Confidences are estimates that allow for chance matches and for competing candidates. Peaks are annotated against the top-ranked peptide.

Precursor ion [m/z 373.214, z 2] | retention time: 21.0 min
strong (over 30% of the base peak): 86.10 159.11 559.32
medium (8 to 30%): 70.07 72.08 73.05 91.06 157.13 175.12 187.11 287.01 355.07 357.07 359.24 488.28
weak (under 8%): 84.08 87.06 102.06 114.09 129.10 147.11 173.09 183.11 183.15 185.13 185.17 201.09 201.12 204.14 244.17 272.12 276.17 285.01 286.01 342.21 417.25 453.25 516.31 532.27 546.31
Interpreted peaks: 72.08 Imm-V; 86.10 Imm-L/I; 102.06 Imm-E; 157.13 internal AL-CO; 159.11 a2+; 173.09 internal AE-CO; 175.12 y1+; 185.13 internal AL; 187.11 b2+; 201.09 internal AE; 272.12 internal AEA; 342.21 y3-NH3+; 359.24 y3+; 488.28 y4+; 559.32 y5+
Candidate: SVAEALR
Assignment confidence: probable, 90%
Lower-ranked matches: none close
Mods: none
Theoretical neutral mass: 744.4130 Da
Backbone bonds with an ion: 4 of 6
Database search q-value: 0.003
Stretches of unproven order: S1-V2, A5-L6

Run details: Material from Frankia alni ACN14a was analysed. The sample: strain: ACN14a. Peptides were produced with trypsin as the protease. Acquisition instrument: Q Exactive.